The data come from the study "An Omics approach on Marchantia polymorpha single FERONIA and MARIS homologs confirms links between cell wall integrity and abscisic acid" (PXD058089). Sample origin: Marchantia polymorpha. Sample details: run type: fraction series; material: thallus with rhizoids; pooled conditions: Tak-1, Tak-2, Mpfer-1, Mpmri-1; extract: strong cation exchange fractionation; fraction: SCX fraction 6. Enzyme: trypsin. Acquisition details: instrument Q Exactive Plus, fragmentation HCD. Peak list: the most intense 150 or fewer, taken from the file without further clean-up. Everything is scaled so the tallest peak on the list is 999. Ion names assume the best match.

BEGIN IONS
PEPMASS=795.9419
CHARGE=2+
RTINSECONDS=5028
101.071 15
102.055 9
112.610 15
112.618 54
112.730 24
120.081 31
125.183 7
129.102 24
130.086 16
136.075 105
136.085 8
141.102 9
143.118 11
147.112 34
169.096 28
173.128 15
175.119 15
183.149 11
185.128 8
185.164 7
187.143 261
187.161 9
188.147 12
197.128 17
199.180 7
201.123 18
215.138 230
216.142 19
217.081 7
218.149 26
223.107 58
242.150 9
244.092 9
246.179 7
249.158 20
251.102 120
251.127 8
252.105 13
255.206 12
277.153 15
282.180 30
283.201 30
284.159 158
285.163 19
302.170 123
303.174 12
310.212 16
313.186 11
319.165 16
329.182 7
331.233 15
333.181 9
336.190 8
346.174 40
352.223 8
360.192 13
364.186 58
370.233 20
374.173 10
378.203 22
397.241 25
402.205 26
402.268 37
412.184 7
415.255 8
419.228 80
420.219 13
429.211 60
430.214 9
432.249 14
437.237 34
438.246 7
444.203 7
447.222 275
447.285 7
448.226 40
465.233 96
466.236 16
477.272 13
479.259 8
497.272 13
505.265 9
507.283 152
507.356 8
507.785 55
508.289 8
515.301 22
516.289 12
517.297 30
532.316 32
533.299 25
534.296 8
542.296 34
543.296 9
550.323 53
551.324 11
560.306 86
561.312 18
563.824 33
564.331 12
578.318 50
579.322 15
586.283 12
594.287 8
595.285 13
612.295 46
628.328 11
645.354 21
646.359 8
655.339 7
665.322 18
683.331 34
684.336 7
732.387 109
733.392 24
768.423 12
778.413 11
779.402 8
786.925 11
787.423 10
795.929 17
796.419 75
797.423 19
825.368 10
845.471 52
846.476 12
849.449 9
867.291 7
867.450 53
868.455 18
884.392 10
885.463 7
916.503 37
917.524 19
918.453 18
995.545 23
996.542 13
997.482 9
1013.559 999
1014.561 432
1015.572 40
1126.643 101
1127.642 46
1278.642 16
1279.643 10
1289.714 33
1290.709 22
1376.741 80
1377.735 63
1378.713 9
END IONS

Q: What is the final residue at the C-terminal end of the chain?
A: K, that is, lysine.

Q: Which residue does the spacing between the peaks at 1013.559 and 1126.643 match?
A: Difference 113.084, in line with leucine or isoleucine (L/I) (residue mass 113.084).

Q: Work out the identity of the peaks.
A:
m/z 147.112: y1
m/z 218.149: y2
m/z 331.233: y3
m/z 402.268: y4
m/z 517.297: y5
m/z 645.354: y6
m/z 732.387: y7
m/z 845.471: y8
m/z 916.503: y9
m/z 1013.559: y10
m/z 507.283: y10²⁺
m/z 1126.643: y11
m/z 563.824: y11²⁺
m/z 1289.714: y12
m/z 1376.741: y13
m/z 215.138: b2
m/z 302.170: b3
m/z 465.233: b4
m/z 578.318: b5
m/z 129.102: y1-H2O
m/z 130.086: y1-NH3
m/z 201.123: y2-NH3
m/z 628.328: y6-NH3
m/z 995.545: y10-H2O
m/z 197.128: b2-H2O
m/z 284.159: b3-H2O
m/z 447.222: b4-H2O
m/z 560.306: b5-H2O
m/z 187.143: a2
m/z 437.237: a4
m/z 550.323: a5
m/z 786.925: parent-H2O²⁺
m/z 141.102: PA-CO internal
m/z 169.096: PA internal
m/z 185.128: AL internal
m/z 223.107: SY-CO internal
m/z 244.092: QD internal
m/z 249.158: YL-CO internal
m/z 251.102: SY internal
m/z 277.153: YL internal
m/z 282.180: LPA internal
m/z 329.182: LSQ internal
m/z 346.174: LSY-H2O internal
m/z 364.186: LSY internal
m/z 477.272: LSYL internal
m/z 497.272: PALSQ internal
m/z 612.295: PALSQD internal
m/z 101.071: Q immonium
m/z 136.075: Y immonium
m/z 188.147: a2 M+1
m/z 216.142: b2 M+1
m/z 252.105: SY internal M+1
m/z 285.163: b3-H2O M+1
m/z 303.174: b3 M+1
m/z 448.226: b4-H2O M+1
m/z 466.236: b4 M+1
m/z 507.785: y10²⁺ M+1
m/z 508.289: y10²⁺ M+2
m/z 551.324: a5 M+1
m/z 561.312: b5-H2O M+1
m/z 564.331: y11²⁺ M+1
m/z 579.322: b5 M+1
m/z 646.359: y6 M+1
m/z 733.392: y7 M+1
m/z 787.423: parent-H2O²⁺ M+1
m/z 846.476: y8 M+1
m/z 996.542: y10-H2O M+1
m/z 1014.561: y10 M+1
m/z 1015.572: y10 M+2
m/z 1127.642: y11 M+1
m/z 1290.709: y12 M+1
m/z 1377.735: y13 M+1

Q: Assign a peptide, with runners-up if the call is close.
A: TLSYLPALSQDALAK
Reliability: high, 99%

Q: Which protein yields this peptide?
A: Ribulose bisphosphate carboxylase small subunit domain-containing protein (AXG93_136s1100, A0A176W6U3), residues 73 to 87; the same sequence is also encoded elsewhere (other genes: 3).

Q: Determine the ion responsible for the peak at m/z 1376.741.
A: It is y13 at m/z 1376.741: the last 13 residues (SYLPALSQDALAK), charge 1+.

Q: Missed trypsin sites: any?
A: No missed cleavages.

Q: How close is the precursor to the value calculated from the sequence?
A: By calculation the m/z is 795.9405, which means an error of +1.7 ppm.